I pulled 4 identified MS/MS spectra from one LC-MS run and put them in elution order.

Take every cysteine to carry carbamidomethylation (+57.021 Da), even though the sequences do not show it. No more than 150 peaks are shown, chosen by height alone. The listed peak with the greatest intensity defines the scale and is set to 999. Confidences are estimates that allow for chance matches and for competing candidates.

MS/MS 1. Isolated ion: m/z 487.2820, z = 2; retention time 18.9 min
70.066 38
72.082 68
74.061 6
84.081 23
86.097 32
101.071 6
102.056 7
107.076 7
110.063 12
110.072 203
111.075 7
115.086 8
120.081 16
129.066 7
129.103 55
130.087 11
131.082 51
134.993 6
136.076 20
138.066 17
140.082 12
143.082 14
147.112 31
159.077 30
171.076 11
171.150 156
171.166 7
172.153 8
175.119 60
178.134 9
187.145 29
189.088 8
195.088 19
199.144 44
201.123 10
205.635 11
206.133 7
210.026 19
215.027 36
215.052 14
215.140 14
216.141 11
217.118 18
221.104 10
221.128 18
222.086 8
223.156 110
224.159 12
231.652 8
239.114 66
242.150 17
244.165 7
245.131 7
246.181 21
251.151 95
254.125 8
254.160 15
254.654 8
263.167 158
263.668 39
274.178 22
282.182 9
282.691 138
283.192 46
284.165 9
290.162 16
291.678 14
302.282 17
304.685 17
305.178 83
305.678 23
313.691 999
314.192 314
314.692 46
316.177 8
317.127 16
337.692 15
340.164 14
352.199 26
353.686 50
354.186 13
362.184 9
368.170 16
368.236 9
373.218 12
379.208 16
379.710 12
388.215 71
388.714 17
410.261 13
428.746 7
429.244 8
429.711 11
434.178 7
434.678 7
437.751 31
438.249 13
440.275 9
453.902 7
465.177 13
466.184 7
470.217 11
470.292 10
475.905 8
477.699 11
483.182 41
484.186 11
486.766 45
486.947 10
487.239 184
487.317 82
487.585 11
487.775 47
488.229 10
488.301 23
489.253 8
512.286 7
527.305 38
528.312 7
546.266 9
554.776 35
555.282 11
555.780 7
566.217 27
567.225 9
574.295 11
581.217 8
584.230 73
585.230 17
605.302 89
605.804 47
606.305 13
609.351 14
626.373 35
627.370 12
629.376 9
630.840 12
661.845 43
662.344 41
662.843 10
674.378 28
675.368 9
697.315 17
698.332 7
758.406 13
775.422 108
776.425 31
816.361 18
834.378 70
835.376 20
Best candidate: VVTFSHKR 0.98
PTMs: none
Formula: C44H72N14O11
Explained intensity: 19%
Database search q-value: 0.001
Protein's organism: Ectocarpus siliculosus
Assigned peaks: 72.082 [imm V], 74.061 [imm T], 84.081 [imm K-17], 110.072 [imm H], 111.075 [imm H isotope], 120.081 [imm F], 171.150 [a2], 172.153 [a2 isotope], 175.119 [y1], 199.144 [b2], 282.182 [b3-18], 337.692 [y5^2], 379.208 [y6-18^2], 379.710 [y6-18^2 isotope], 388.215 [y6^2], 388.714 [y6^2 isotope], 428.746 [y7-18^2], 429.244 [y7-18^2 isotope], 437.751 [y7^2], 438.249 [y7^2 isotope], 440.275 [y3], 527.305 [y4], 528.312 [y4 isotope], 674.378 [y5], 775.422 [y6], 776.425 [y6 isotope]
Probable co-eluting peptide: HLTHTEDPRRPT (3+), giving 217.118 [y2], 251.151 [b2], 352.199 [b3], 373.218 [y3], 626.373 [y5], 834.378 [b7]

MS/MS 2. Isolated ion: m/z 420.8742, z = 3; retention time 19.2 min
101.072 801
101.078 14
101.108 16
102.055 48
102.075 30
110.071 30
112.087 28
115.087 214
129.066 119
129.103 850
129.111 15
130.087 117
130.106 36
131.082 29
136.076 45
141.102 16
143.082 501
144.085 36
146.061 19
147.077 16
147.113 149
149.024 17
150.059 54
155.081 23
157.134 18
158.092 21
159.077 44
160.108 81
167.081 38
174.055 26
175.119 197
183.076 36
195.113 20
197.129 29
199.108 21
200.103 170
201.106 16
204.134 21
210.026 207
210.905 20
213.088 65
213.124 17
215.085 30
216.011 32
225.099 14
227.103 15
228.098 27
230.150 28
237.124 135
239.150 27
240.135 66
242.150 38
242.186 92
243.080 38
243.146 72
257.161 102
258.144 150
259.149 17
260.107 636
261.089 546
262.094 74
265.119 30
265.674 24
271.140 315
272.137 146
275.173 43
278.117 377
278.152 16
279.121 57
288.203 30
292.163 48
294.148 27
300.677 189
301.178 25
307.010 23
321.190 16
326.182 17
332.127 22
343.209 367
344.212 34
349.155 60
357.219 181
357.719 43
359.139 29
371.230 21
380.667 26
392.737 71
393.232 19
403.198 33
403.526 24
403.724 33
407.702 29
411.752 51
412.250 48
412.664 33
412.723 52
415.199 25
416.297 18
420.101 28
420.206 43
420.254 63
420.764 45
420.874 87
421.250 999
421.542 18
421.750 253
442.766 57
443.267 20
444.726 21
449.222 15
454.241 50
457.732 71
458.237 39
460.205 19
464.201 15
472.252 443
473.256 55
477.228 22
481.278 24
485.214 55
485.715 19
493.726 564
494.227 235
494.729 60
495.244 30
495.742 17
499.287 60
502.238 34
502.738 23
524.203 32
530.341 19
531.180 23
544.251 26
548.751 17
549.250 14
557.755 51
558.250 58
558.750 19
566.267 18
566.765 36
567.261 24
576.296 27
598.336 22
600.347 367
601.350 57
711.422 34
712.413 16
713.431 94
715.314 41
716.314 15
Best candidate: RDWRAEGDQK 0.90
PTMs: none
Formula: C52H81N19O18
Explained intensity: 28%
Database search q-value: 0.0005
Protein's organism: Ectocarpus siliculosus
Assigned peaks: 101.072 [imm Q], 101.108 [imm K], 102.055 [imm E], 112.087 [imm R-17], 129.103 [y1-18], 129.111 [a1], 130.087 [y1-17], 130.106 [y1-18 isotope], 147.113 [y1], 257.161 [y2-18], 258.144 [y2-17], 259.149 [y2-17 isotope], 272.137 [b2], 275.173 [y2], 407.702 [b6^2], 415.199 [precursor-17^3], 420.874 [precursor^3], 485.214 [b8-17^2], 485.715 [b8-17^2 isotope], 493.726 [b8^2], 494.227 [b8^2 isotope], 494.729 [b8^2 2nd isotope], 495.244 [y8^2], 495.742 [y8^2 isotope], 548.751 [b9-18^2], 549.250 [b9-18^2 isotope], 557.755 [b9^2], 558.250 [y5-18]

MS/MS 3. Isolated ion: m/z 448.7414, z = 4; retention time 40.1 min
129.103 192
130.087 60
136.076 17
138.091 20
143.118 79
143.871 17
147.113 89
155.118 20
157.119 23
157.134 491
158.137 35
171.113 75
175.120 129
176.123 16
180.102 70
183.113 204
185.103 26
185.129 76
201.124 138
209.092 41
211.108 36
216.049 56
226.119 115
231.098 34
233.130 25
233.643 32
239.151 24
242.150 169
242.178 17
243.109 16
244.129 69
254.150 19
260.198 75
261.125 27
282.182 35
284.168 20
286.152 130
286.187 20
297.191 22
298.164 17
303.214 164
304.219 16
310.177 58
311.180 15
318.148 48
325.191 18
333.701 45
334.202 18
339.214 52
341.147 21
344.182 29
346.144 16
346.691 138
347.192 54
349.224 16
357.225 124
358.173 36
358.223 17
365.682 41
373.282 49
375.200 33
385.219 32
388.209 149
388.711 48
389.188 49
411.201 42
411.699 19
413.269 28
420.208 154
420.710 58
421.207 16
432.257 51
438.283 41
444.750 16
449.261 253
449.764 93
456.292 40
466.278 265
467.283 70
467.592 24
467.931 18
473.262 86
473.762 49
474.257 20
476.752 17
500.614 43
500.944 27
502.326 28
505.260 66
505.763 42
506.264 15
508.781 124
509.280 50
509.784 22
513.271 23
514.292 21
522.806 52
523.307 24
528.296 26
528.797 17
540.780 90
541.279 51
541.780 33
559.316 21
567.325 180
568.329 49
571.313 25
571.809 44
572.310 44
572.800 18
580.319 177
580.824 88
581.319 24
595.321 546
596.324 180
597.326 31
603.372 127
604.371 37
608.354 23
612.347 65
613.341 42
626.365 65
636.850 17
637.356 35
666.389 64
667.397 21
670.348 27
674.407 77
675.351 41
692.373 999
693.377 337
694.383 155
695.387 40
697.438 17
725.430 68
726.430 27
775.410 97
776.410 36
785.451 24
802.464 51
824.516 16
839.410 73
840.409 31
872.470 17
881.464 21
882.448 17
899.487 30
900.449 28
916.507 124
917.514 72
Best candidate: EVVREVAGLM[Oxidation]PYEKR 0.99
PTMs: oxidation on M10
Formula: C78H130N22O24S
Explained intensity: 50%
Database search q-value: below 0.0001
Protein's organism: Ectocarpus siliculosus
Assigned peaks: 136.076 [imm Y], 175.120 [y1], 176.123 [y1 isotope], 201.124 [a2], 211.108 [b2-18], 233.643 [b4-18^2], 242.150 [internal AGL], 286.187 [y2-17], 298.164 [y4^2], 303.214 [y2], 304.219 [y2 isotope], 310.177 [b3-18], 311.180 [b3-18 isotope], 318.148 [internal GLM[Oxidation]], 346.691 [y5^2], 347.192 [y5^2 isotope], 385.219 [internal VRE], 388.209 [y6-64^2], 388.711 [y6-64^2 isotope], 389.188 [internal AGLM[Oxidation]], 411.201 [y6-18^2], 411.699 [y6-18^2 isotope], 420.208 [y6^2], 420.710 [y6^2 isotope], 421.207 [internal YEK], 432.257 [y3], 444.750 [y7-64^2], 466.278 [b4-18], 467.283 [b4-18 isotope], 473.262 [y8-64^2], 473.762 [y8-64^2 isotope], 476.752 [y7^2], 505.260 [y8^2], 505.763 [y8^2 isotope], 506.264 [y8^2 2nd isotope], 508.781 [y9-64^2], 509.280 [y9-64^2 isotope], 509.784 [y9-64^2 2nd isotope], 540.780 [y9^2], 541.279 [y9^2 isotope], 541.780 [y9^2 2nd isotope], 595.321 [y4], 596.324 [y4 isotope], 597.326 [y4 2nd isotope], 675.351 [y5-17], 692.373 [y5], 693.377 [y5 isotope], 694.383 [y5 2nd isotope], 695.387 [y5 3rd isotope], 775.410 [y6-64], 776.410 [y6-64 isotope], 839.410 [y6], 840.409 [y6 isotope]
Probable co-eluting peptide: AIDKNQATELLK (3+), giving 147.113 [y1], 185.129 [b2], 260.198 [y2], 373.282 [y3], 502.326 [y4], 603.372 [y5], 674.407 [y6], 802.464 [y7], 916.507 [y8]

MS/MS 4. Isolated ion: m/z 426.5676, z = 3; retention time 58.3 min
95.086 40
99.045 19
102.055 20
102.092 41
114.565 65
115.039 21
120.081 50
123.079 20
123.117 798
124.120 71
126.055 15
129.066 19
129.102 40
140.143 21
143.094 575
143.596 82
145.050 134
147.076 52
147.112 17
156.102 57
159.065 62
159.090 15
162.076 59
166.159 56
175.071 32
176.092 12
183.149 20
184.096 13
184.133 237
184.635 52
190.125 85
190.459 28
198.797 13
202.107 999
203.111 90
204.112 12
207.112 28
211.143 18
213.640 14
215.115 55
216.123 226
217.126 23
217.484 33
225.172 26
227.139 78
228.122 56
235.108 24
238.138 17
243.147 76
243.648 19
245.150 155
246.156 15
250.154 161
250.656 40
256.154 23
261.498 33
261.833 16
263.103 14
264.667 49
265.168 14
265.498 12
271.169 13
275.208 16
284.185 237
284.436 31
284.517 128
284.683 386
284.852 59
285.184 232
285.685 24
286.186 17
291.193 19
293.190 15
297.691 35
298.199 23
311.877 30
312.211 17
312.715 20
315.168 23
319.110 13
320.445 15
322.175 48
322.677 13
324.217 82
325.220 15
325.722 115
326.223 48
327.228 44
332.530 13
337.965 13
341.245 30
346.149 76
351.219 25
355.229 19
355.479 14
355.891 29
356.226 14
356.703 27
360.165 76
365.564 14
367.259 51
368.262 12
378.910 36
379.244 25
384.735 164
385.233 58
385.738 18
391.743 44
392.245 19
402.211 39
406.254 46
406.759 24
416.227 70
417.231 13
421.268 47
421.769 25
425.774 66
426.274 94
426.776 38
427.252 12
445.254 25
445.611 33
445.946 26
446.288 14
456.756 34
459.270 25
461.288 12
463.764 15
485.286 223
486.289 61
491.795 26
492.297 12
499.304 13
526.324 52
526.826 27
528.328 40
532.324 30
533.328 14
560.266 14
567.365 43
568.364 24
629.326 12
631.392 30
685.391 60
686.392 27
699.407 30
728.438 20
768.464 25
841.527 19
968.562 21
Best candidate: SSFDPLVAWKK 0.90
PTMs: none
Formula: C61H92N14O16
Explained intensity: 4%
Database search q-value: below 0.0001
Protein's organism: Ectocarpus siliculosus
Assigned peaks: 120.081 [imm F], 129.102 [y1-18], 147.076 [a2], 147.112 [y1], 159.090 [imm W], 175.071 [b2], 275.208 [y2], 421.268 [y7^2], 421.769 [y7^2 isotope], 461.288 [y3], 532.324 [y4], 533.328 [y4 isotope], 631.392 [y5], 841.527 [y7]

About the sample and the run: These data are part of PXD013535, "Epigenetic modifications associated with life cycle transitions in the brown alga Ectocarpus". Sample origin: Ectocarpus siliculosus. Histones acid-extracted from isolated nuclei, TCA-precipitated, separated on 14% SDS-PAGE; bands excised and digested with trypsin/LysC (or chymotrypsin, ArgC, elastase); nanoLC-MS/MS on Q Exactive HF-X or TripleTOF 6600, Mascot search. The proteins had been digested by trypsin. MS instrument: Q Exactive HF-X | fragmentation: HCD.